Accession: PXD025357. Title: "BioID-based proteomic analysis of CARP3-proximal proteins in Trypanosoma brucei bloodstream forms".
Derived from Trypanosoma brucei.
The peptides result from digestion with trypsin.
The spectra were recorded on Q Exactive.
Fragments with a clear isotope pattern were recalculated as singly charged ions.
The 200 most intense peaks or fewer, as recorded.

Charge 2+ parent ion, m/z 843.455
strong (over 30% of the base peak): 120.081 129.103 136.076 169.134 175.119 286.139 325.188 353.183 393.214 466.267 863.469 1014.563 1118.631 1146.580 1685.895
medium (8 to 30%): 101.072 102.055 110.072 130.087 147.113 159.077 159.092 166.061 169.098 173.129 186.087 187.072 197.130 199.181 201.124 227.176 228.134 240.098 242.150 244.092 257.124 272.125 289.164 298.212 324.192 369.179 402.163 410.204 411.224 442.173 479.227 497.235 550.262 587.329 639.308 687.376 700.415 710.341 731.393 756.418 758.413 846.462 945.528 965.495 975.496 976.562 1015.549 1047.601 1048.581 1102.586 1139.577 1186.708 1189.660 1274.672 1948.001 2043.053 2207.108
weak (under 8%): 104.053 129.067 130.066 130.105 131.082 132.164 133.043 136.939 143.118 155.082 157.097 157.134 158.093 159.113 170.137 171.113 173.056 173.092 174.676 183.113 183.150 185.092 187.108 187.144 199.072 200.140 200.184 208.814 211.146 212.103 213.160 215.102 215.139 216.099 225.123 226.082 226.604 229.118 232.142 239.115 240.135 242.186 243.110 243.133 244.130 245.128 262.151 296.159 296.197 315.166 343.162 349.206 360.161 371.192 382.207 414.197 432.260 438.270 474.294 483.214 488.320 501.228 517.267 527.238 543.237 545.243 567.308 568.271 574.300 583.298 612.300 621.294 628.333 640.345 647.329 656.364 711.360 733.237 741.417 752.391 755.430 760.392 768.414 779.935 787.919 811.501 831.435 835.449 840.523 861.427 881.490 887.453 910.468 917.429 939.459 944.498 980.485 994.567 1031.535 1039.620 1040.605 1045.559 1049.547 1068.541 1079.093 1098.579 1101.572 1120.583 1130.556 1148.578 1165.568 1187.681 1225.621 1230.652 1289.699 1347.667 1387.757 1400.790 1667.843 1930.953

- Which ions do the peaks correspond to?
  175.12 (y(1) +R) | 232.14 (y(2) +G) | 289.16 (y(3) +G) | 587.33 (y(6) +NAI) | 700.42 (y(7) +L) | 863.47 (y(8) +Y) | 976.56 (y(9) +L) | 1047.60 (y(10) +A) | 1118.63 (y(11) +A) | 1189.66 (y(12) +A) | 296.16 (b(3) +[-17.0265]-QAL) | 353.18 (b(4) +G) | 410.20 (b(5) +G) | 497.24 (b(6) +S) | 568.27 (b(7) +A) | 639.31 (b(8) +A) | 710.34 (b(9) +A) | 158.09 (y(1)-NH3) | 846.46 (y(8)-NH3) | 479.23 (b(6)-H2O) | 550.26 (b(7)-H2O) | 621.29 (b(8)-H2O) | 155.08 (a(2)) | 325.19 (a(4)) | 382.21 (a(5)) | 1685.90 (precursor) | 216.10 (GSA internal) | 228.13 (LGG internal) | 242.15 (ALG internal) | 315.17 (LGGS internal) | 101.07 (Q immonium) | 136.08 (Y immonium)

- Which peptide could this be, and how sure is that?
  1. [-17.0265]-QALGGSAAALYLNAIGGR [99%]

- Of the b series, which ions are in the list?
  b3, b4, b5, b6, b7, b8 and b9.

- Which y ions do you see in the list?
  y1, y2, y3, y6, y7, y8, y9, y10, y11 and y12.

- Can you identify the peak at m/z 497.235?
  It is b(6) at m/z 497.235: the first 6 residues (QALGGS), charge 1+.